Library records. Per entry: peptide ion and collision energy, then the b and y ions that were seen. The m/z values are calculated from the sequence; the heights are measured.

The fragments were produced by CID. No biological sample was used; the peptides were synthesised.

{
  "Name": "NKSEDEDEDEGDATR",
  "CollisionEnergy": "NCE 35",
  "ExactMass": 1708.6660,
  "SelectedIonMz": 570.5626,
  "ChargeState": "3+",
  "ions": [[519.252,100,"y5"],[596.218,73,"b10++"],[531.697,39,"b9++"],[763.322,30,"y7"],[648.295,25,"y6"],[347.204,20,"y3"],[462.231,20,"y4"],[624.729,19,"b11++"],[474.183,18,"b8++"],[734.271,17,"y13++"],[947.359,17,"b8"],[682.242,16,"b12++"],[703.289,14,"b6"],[818.316,12,"b7"],[382.164,11,"y7++"],[276.167,9,"y2"],[409.662,9,"b7++"],[504.199,9,"y9++"],[243.145,8,"b2"],[459.220,8,"b4"],[768.284,8,"b14++"],[717.761,7,"b13++"],[1062.386,7,"b9"],[626.234,6,"y11++"],[446.686,5,"y8++"],[892.364,3,"y8"],[175.119,2,"y1"],[324.651,2,"y6++"],[330.177,2,"b3"],[352.148,2,"b6++"],[574.247,1,"b5"],[690.755,1,"y12++"],[1007.391,1,"y9"]]
}

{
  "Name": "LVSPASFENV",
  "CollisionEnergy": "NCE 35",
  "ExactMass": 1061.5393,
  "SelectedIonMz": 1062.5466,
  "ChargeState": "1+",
  "ions": [[763.362,100,"y7"],[831.425,42,"b8"],[945.468,32,"b9"],[702.382,21,"b7"],[508.240,6,"y4"],[555.314,6,"b6"],[666.309,5,"y6"]]
}

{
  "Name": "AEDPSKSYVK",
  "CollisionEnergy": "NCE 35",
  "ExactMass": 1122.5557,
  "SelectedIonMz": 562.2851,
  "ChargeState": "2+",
  "ions": [[462.245,100,"y8++"],[404.732,68,"y7++"],[808.456,36,"y7"],[201.087,16,"b2"],[316.114,12,"b3"],[496.277,12,"y4"],[923.483,11,"y8"],[977.457,11,"b9"],[526.767,8,"y9++"],[711.404,8,"y6"],[413.167,5,"b4"],[439.698,4,"b8++"],[715.326,4,"b7"],[878.389,4,"b8"],[356.205,3,"y6++"],[246.181,2,"y2"],[409.245,2,"y3"]]
}

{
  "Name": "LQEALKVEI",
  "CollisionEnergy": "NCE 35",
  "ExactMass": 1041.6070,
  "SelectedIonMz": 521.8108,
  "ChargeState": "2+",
  "ions": [[801.472,100,"y7"],[242.150,43,"b2"],[456.263,39,"b8++"],[911.520,28,"b8"],[672.429,24,"y6"],[782.477,22,"b7"],[488.308,19,"y4"],[555.314,17,"b5"],[442.230,16,"b4"],[601.392,15,"y5"],[371.193,14,"b3"],[465.269,10,"y8++"],[683.409,7,"b6"],[360.213,6,"y3"],[261.145,4,"y2"],[391.742,2,"b7++"],[929.530,2,"y8"]]
}

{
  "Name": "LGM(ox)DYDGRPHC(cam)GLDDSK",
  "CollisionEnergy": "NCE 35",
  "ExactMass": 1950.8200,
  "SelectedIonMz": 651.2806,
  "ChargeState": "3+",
  "ions": [[859.849,100,"b15++"],[621.288,25,"y11++"],[817.847,23,"y14++"],[919.875,19,"y16++"],[760.333,18,"y13++"],[234.145,15,"y2"],[678.802,15,"y12++"],[802.335,11,"b14++"],[891.365,8,"y15++"],[579.753,5,"b10++"],[634.304,5,"y6"],[349.172,4,"y3"],[433.175,4,"b4"],[592.777,4,"y10++"],[711.265,4,"b6"],[794.335,4,"y7"],[903.365,4,"b16++"],[514.727,3,"y9++"],[924.388,3,"b8"],[596.238,2,"b5"],[744.822,1,"b13++"],[1028.447,1,"y9"],[1158.500,1,"b10"]]
}

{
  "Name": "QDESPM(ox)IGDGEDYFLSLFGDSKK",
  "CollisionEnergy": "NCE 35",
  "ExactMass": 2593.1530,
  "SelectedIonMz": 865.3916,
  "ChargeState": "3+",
  "ions": [[1068.004,100,"y19++"],[889.418,95,"y16++"],[803.393,40,"y14++"],[1111.520,39,"y20++"],[774.883,38,"y13++"],[945.960,25,"y17++"],[1176.041,25,"y21++"],[881.473,12,"y8"],[681.357,11,"y6"],[794.441,10,"y7"],[1046.410,9,"b10"],[1141.625,9,"y10"],[710.361,8,"y12++"],[994.557,8,"y9"],[1019.477,8,"y18++"],[652.848,6,"y11++"],[571.316,5,"y10++"],[704.256,5,"b6"],[817.340,5,"b7"],[362.240,4,"y3"],[373.135,4,"b3"],[460.167,4,"b4"],[534.288,4,"y5"],[1175.452,4,"b11"],[1224.531,4,"b22++"],[557.220,3,"b5"],[874.361,3,"b8"],[989.388,3,"b9"],[441.240,2,"y8++"],[497.782,2,"y9++"],[1233.554,2,"y22++"],[1304.688,2,"y11"],[397.724,1,"y7++"],[477.267,1,"y4"],[1290.479,1,"b12"],[1605.780,1,"y14"]]
}

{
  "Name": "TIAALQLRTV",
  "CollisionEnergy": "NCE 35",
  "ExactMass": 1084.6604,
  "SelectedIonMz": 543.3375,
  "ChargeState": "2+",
  "ions": [[484.798,100,"b9++"],[867.541,94,"b8"],[616.378,79,"y5"],[488.319,68,"y4"],[871.536,57,"y8"],[729.462,56,"y6"],[375.235,46,"y3"],[470.297,43,"b5"],[219.134,35,"y2"],[968.589,34,"b9"],[800.499,30,"y7"],[357.213,25,"b4"],[598.356,25,"b6"],[436.272,22,"y8++"],[434.274,20,"b8++"],[711.440,20,"b7"],[215.139,16,"b2"],[286.176,5,"b3"],[365.235,4,"y6++"],[400.753,3,"y7++"],[492.814,3,"y9++"]]
}

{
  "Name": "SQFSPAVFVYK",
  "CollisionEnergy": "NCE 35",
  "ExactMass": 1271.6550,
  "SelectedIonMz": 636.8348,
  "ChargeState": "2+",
  "ions": [[1057.572,100,"y9"],[823.471,56,"y7"],[910.503,53,"y8"],[216.098,26,"b2"],[556.313,16,"y4"],[363.166,15,"b3"],[450.198,14,"b4"],[717.357,8,"b7"],[618.288,6,"b6"],[963.493,6,"b9"],[310.176,5,"y2"],[409.245,4,"y3"],[726.419,3,"y6"],[864.425,3,"b8"],[1126.557,3,"b10"],[412.239,2,"y7++"],[529.289,2,"y9++"],[547.251,2,"b5"],[593.319,2,"y10++"],[655.381,2,"y5"],[363.713,1,"y6++"]]
}

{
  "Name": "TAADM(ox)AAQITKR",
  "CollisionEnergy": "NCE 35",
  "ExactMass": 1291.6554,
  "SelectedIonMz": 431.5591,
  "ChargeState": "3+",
  "ions": [[560.793,100,"y10++"],[525.274,9,"y9++"],[173.092,6,"b2"],[596.311,5,"y11++"],[404.262,3,"y3"],[467.761,3,"y8++"],[394.243,2,"y7++"],[359.156,1,"b4"],[517.346,1,"y4"]]
}

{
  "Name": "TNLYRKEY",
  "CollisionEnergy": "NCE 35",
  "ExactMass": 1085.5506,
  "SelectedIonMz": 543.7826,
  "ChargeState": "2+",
  "ions": [[453.246,100,"b7++"],[758.383,34,"y5"],[776.441,26,"b6"],[871.467,26,"y6"],[436.237,24,"y6++"],[182.081,21,"y1"],[216.098,21,"b2"],[493.259,18,"y7++"],[905.484,18,"b7"],[439.219,11,"y3"],[329.182,8,"b3"],[595.320,8,"y4"],[311.124,5,"y2"],[388.724,5,"b6++"],[648.346,5,"b5"]]
}

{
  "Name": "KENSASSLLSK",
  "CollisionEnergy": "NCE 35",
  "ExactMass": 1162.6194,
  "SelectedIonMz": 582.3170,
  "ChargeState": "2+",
  "ions": [[1035.532,100,"y10"],[906.489,80,"y9"],[930.489,47,"b9"],[1017.521,35,"b10"],[634.377,27,"y6"],[234.145,25,"y2"],[705.414,22,"y7"],[792.446,20,"y8"],[817.405,20,"b8"],[347.229,13,"y3"],[530.257,11,"b5"],[547.345,11,"y5"],[460.313,9,"y4"],[459.220,7,"b4"],[704.321,7,"b7"],[258.145,5,"b2"],[518.269,5,"y10++"],[372.188,4,"b3"],[453.748,4,"y9++"],[509.264,4,"b10++"],[617.289,4,"b6"],[352.664,2,"b7++"]]
}